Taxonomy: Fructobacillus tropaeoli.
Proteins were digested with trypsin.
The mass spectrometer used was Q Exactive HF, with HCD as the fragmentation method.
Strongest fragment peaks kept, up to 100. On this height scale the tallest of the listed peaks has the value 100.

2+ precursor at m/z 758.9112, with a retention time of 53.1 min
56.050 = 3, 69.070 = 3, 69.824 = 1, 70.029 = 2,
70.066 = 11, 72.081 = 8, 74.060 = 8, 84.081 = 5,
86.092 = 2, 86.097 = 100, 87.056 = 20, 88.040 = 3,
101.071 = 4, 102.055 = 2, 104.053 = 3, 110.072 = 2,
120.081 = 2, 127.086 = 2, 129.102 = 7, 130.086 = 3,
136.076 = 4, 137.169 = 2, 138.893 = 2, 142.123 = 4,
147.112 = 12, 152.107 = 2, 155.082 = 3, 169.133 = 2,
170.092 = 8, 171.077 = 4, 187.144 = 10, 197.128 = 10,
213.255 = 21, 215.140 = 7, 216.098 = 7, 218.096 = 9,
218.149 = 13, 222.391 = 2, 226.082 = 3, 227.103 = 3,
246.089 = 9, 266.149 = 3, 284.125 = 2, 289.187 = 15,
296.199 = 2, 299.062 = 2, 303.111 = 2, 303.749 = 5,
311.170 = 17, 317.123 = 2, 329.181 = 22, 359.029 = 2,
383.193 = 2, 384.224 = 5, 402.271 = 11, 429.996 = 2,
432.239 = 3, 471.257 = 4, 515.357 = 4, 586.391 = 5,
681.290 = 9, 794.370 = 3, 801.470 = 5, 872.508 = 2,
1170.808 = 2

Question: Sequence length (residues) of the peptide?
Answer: A total of 15 residues.

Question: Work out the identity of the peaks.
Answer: 147.112 (y1), 218.149 (y2), 289.187 (y3), 402.271 (y4), 515.357 (y5), 586.391 (y6), 872.508 (y9), 215.140 (b2), 329.181 (b3), 129.102 (y1-18), 130.086 (y1-17), 197.128 (b2-18), 311.170 (b3-18), 187.144 (a2), 216.098 (TN internal), 218.096 (NM-28 internal), 246.089 (NM internal), 303.111 (NMG internal), 74.060 (imm T), 84.081 (imm K-17), 86.097 (imm L/I), 87.056 (imm N), 101.071 (imm Q), 104.053 (imm M)

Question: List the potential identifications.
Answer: LTNMGQASQALLAAK
Estimated probability: 0.99

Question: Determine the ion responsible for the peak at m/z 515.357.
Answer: It is y5 at m/z 515.357: the last 5 residues (LLAAK), charge 1+.

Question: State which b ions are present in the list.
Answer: b2 and b3.

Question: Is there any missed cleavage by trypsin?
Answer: No missed cleavages.